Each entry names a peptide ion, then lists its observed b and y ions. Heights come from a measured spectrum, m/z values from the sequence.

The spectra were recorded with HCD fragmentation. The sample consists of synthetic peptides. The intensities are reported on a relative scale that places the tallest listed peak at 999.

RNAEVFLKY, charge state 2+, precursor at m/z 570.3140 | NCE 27
182.081,36 y1
271.151,4 b2
285.653,9 b5^2
310.176,250 y2
359.188,26 b6^2
415.730,8 b7^2
423.260,31 y3
471.231,51 b4
479.777,11 b8^2
669.397,7 y5
717.368,443 b6
830.452,999 b7
958.547,46 b8
983.520,3 y8

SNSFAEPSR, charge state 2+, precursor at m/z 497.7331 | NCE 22
175.119,99 y1
202.082,674 b2
289.114,270 b3
359.204,543 y3
397.196,157 y7^2
454.217,86 y8^2
488.246,774 y4
507.220,79 b5
559.283,999 y5
706.352,445 y6
793.384,728 y7

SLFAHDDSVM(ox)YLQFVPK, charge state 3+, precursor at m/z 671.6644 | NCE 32
147.113,181 y1
201.123,219 b2
244.166,999 y2
343.234,128 y3
348.192,35 b3
486.725,22 b9^2
490.302,120 y4
521.276,19 y8^2
556.288,79 b5
560.242,96 b10^2
618.361,202 y5
641.774,34 b11^2
698.316,20 b12^2
731.445,192 y6
786.342,105 b7
873.374,309 b8
894.508,216 y7
972.442,218 b9
1041.544,97 y8
1119.478,169 b10
1282.541,44 b11
1395.625,21 b12

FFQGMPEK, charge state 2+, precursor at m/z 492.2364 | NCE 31
147.113,115 y1
276.155,40 y2
295.144,119 b2
345.168,8 y6^2
373.208,999 y3
418.702,25 y7^2
423.203,27 b3
480.224,23 b4
504.249,80 y4
561.270,443 y5
611.265,4 b5
689.329,454 y6
836.397,244 y7

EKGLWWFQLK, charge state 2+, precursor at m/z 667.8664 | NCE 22
147.113,217 y1
258.145,225 b2
260.197,166 y2
315.166,92 b3
388.255,114 y3
428.250,291 b4
535.324,290 y4
603.345,326 y9^2
614.330,233 b5
721.403,620 y5
800.409,136 b6
907.482,835 y6
947.477,50 b7
1020.567,125 y7
1075.536,112 b8
1077.588,999 y8
1188.620,192 b9

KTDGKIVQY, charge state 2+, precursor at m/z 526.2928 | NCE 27
182.081,642 y1
230.150,120 b2
310.140,720 y2
345.177,159 b3
371.727,87 b7^2
409.208,108 y3
435.756,590 b8^2
530.293,176 b5
643.377,214 b6
707.409,269 y6
742.446,694 b7
822.436,525 y7
923.483,999 y8

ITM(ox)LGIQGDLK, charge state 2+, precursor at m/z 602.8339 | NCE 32
147.113,125 y1
215.139,204 b2
260.197,377 y2
337.198,4 y6^2
362.174,252 b3
375.224,40 y3
422.250,11 y8^2
432.245,271 y4
475.258,30 b4
495.768,104 y9^2
532.280,75 b5
546.292,169 y10^2
560.304,267 y5
645.364,17 b6
673.388,171 y6
730.409,999 y7
773.423,5 b7
830.444,3 b8
843.493,709 y8
945.471,11 b9
990.529,266 y9
1091.577,115 y10

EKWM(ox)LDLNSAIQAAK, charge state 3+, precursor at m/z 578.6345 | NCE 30
147.113,224 y1
218.150,147 y2
258.145,24 b2
265.668,38 y5^2
289.187,320 y3
344.703,35 y7^2
417.246,505 y4
444.224,38 b3
530.330,999 y5
591.260,103 b4
601.367,595 y6
688.399,862 y7
704.344,35 b5
802.442,579 y8
819.371,526 b6
915.526,106 y9
932.455,191 b7
1030.553,41 y10

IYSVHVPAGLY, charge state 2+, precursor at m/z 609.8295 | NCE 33
182.081,999 y1
277.155,101 b2
295.165,127 y2
300.661,3 b5^2
352.187,14 y3
364.187,49 b3
398.721,4 b7^2
434.240,10 b8^2
462.751,11 b9^2
463.255,23 b4
519.293,3 b10^2
520.277,256 y5
600.314,376 b5
619.345,36 y6
699.382,757 b6
756.404,21 y7
796.435,12 b7
855.472,5 y8
867.472,34 b8
924.494,274 b9
942.504,65 y9
1037.578,78 b10
1105.568,28 y10